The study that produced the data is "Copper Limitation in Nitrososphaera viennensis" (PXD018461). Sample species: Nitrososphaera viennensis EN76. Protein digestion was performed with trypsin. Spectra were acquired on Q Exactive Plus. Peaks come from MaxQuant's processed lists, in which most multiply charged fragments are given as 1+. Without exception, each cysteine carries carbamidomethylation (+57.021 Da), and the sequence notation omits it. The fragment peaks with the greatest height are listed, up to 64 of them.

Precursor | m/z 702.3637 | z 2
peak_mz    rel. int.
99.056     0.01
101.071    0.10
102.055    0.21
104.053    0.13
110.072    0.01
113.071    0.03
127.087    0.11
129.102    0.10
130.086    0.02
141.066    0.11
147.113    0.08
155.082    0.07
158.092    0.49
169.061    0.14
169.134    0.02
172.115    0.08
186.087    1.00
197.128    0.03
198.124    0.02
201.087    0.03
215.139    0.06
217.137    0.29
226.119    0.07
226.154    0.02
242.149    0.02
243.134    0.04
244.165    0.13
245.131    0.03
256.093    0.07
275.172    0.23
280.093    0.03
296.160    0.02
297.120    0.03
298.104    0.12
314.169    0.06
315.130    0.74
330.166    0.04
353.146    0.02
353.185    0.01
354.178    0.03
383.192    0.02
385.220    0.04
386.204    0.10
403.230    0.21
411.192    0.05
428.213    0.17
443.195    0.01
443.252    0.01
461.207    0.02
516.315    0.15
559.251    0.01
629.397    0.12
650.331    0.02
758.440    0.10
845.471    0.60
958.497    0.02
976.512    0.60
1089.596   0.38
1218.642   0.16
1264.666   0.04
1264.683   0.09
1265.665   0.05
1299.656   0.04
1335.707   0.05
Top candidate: NAELMSELLQGAK (0.99)
Molecular formula: C59H102N16O21S; Calculated monoisotopic mass: 1402.7126 Da; Error: +0.2 ppm; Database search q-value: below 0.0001; Protein match: Putative PLP-dependent glutamine-scyllo-inositol transaminase (NVIE_023850, A0A060HT36); Observed mass: 1402.713 Da; Order not fixed by the main ion series: N1-A2, G11-A12
Matched peaks: 186.087 is b2 | 315.130 is b3 | 976.512 is y9 | 845.471 is y8 | 158.092 is a2 | 1089.596 is y10 | 217.137 is internal LM-CO | 275.172 is y3 | 102.055 is imm(E) | 403.230 is y4 | 428.213 is b4 | 1218.642 is y11 | 516.315 is y5 | 169.061 is b2-NH3 | 104.053 is imm(M) | 629.397 is y6 | 298.104 is b3-NH3 | 129.102 is y1-H2O | 386.204 is y4-NH3 | 101.071 is imm(Q) | 758.440 is y7 | 147.113 is y1 | 215.139 is internal EL-CO | 314.169 is internal AEL | 411.192 is b4-NH3 | 243.134 is internal EL | 385.220 is y4-H2O | 330.166 is internal SEL | 245.131 is internal LM | 297.120 is b3-H2O | 201.087 is internal AE | 242.149 is internal LQ | 296.160 is internal AEL-H2O | 958.497 is y9-H2O | 461.207 is internal ELMS | 130.086 is y1-NH3 | 559.251 is b5 | 443.252 is internal SELL